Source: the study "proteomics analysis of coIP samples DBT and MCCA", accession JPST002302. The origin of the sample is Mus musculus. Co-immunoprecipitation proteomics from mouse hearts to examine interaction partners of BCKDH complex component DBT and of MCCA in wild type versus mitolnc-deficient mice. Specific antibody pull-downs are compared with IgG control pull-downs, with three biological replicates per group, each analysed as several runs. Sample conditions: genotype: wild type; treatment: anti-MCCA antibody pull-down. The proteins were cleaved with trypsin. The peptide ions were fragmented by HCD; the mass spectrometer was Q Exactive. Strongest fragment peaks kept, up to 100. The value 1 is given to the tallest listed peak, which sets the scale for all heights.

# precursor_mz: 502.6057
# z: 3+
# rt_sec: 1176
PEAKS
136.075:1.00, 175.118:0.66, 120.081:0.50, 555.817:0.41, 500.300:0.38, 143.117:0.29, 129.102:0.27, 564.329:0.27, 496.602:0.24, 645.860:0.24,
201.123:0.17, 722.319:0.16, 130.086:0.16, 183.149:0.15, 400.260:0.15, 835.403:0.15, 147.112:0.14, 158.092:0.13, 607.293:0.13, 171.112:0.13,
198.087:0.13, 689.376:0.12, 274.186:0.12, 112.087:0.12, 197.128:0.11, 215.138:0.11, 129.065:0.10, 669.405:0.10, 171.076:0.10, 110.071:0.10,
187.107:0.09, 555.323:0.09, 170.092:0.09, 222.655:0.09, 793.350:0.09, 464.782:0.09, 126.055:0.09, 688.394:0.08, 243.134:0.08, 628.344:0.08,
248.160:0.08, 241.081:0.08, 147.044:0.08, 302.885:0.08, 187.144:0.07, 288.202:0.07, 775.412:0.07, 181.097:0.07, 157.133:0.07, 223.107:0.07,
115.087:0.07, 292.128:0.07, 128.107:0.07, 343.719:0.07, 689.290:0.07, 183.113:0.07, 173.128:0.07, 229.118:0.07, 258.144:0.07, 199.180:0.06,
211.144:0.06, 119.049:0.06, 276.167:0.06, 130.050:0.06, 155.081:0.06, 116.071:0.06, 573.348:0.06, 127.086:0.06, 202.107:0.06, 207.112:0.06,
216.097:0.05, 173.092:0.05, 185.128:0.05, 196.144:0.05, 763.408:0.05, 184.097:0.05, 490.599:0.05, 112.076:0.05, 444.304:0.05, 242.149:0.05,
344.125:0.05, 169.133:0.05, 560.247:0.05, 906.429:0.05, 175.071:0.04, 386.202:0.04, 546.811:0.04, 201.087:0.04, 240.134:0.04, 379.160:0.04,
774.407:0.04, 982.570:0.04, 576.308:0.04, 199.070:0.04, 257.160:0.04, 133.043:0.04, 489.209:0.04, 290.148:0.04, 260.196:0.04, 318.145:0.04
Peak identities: 112.087 immonium R-17, 136.075 immonium Y, 158.092 y_1-17, 173.092 int. AE-28, 175.118 y_1, 198.087 b_2-18, 199.070 b_2-17, 201.087 int. AE, 215.138 int. EI-28, 216.097 b_2, 222.655 y_3^2, 243.134 int. EI, 292.128 int. YQ, 343.719 y_5^2, 379.160 b_3, 400.260 y_6^2, 444.304 y_3, 464.782 y_7^2, 489.209 b_4-18, 496.602 precursor-18^3, 500.300 y_8^2, 555.323 y_9-18^2, 555.817 y_9-17^2, 560.247 b_5-18, 564.329 y_9^2, 573.348 y_4, 645.860 y_10^2, 669.405 y_5-17, 689.290 b_6-18, 689.376 y_11^2, 982.570 y_8-17
Shortlist:
#1 QSYQAEIIELRR (99%)
Mods: none
Termini: one end was not made by the enzyme